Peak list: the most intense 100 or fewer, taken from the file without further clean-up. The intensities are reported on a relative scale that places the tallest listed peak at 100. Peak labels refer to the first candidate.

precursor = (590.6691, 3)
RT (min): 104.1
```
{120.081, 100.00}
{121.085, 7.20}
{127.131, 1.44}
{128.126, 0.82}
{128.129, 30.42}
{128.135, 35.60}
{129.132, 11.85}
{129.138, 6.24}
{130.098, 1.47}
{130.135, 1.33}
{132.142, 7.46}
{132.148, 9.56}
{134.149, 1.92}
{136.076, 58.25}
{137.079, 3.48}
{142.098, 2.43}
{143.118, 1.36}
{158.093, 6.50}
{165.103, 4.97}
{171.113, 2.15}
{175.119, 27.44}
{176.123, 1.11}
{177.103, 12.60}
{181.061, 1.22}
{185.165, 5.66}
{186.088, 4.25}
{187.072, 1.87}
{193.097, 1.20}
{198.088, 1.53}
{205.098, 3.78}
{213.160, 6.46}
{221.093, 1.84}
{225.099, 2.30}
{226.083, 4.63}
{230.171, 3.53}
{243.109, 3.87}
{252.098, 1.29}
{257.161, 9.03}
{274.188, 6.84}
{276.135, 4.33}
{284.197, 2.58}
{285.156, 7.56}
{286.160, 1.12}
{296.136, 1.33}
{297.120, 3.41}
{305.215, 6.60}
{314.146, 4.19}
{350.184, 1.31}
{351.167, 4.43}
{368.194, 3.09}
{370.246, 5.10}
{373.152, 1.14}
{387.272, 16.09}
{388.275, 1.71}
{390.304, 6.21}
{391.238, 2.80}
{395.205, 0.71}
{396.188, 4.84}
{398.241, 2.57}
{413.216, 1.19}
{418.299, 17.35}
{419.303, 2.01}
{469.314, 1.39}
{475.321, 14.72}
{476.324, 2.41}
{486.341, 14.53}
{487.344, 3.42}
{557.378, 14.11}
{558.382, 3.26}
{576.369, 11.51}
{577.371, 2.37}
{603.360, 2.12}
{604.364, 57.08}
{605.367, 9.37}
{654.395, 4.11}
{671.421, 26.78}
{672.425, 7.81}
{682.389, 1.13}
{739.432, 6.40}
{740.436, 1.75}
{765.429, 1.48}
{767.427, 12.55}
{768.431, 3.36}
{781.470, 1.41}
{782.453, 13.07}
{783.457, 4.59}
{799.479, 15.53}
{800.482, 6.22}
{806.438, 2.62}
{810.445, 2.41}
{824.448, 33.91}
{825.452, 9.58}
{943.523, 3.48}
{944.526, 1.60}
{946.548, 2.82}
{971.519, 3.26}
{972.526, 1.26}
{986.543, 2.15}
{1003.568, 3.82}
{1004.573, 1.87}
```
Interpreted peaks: 120.08 immonium F; 136.08 immonium Y; 604.36 b3; 128.14 tag reporter; 824.45 b5; 128.13 tag reporter; 175.12 y1; 671.42 y6; 418.30 b1; 387.27 y3; 799.48 y7; 475.32 b2; 486.34 y4; 557.38 y5; 782.45 y7-NH3; 177.10 int(GF-CO); 767.43 b4; 129.13 tag reporter; 576.37 a3; 825.45 b5 isotope; 132.15 tag reporter; 605.37 b3 isotope; 257.16 y2-NH3; 672.43 y6 isotope; 285.16 int(NAV); 132.14 tag reporter; 121.09 immonium F isotope; 274.19 y2; 305.22 intact tag; 158.09 y1-NH3; 213.16 int(VL); 739.43 a4; 129.14 tag reporter; 800.48 y7 isotope; 390.30 a1; 185.17 int(VL-CO); 370.25 y3-NH3; 783.46 y7-NH3 isotope; 276.14 int(FQ); 186.09 int(NA); 314.15 int(QNA); 654.40 y6-NH3; 243.11 int(QN); 1003.57 y9; 205.10 int(GF); 137.08 immonium Y isotope; 943.52 a6; 487.34 y4 isotope; 768.43 b4 isotope; 558.38 y5 isotope; 971.52 b6; 946.55 y8; 806.44 b5-H2O; 284.20 int(AVL); 398.24 int(NAVL); 476.32 b2 isotope; 577.37 a3 isotope; 986.54 y9-NH3; 171.11 int(AV); 419.30 b1 isotope; 134.15 tag reporter; 187.07 int(GE); 1004.57 y9 isotope; 221.09 int(YG); 740.44 a4 isotope; 388.28 y3 isotope; 944.53 a6 isotope; 127.13 tag reporter; 469.31 y4-NH3; 143.12 int(AV-CO); 130.14 tag reporter; 972.53 b6 isotope; 193.10 int(YG-CO); 413.22 int(QNAV); 286.16 int(NAV) isotope; 176.12 y1 isotope; 128.13 tag reporter
Putative IDs: {"[TMTpro]-LGEYGFQNAVLVR": "confident"}
Theoretical neutral mass: 1768.9797 Da | Precursor error: +3.3 ppm | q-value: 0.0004 | Order taken from the database: none

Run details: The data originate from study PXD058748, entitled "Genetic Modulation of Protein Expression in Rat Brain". Origin (species): Rattus norvegicus. Recorded for this sample: material: whole brain. enzyme=trypsin. Tandem mass spectra were obtained on Orbitrap Fusion by means of HCD fragmentation.